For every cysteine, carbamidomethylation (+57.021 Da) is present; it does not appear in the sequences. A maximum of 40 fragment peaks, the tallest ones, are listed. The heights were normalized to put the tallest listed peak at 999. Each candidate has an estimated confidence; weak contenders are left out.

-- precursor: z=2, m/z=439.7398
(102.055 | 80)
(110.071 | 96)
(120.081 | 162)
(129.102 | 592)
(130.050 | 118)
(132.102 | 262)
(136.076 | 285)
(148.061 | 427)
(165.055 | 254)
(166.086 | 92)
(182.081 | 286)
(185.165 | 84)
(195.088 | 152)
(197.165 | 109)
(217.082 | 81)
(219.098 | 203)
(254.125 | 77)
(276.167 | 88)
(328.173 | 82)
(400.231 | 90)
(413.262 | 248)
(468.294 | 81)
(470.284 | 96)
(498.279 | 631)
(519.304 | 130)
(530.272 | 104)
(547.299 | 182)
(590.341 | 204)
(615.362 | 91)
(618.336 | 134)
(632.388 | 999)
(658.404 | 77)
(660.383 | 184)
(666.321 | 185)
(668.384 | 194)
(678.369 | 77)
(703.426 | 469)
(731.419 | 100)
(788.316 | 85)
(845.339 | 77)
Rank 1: KRDFLAE (prob. 98%)
Modified residues: none; Precursor mass error: -0.8 ppm; Intensity explained: 41%; From protein: Large ribosomal subunit protein uL3 (rpl-3, P50880); Location: 390-396; Organism: Caenorhabditis elegans
Peak labels: {"632.388": "a5", "703.426": "a6", "148.061": "y1", "219.098": "y2", "660.383": "b5", "547.299": "b4", "120.081": "immonium F", "519.304": "a4", "130.050": "y1-H2O", "530.272": "b4-NH3", "731.419": "b6", "400.231": "b3", "102.055": "immonium E"}

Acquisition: The sample derives from Caenorhabditis elegans. Sample details: strain: syp-4::ha(ie29); gfp::cosa-1(meIs8); genotype: HA-tagged SYP-4, GFP-tagged COSA-1; material: meiotic nuclei from germline; time: young adult (48 hours after L1); medium: peptone-enriched nematode growth medium with E. coli OP50; treatment: bait: anti-HA antibody (SYP-4::HA); extract: anti-HA immunoprecipitation, in-gel digestion. The protease used was chymotrypsin.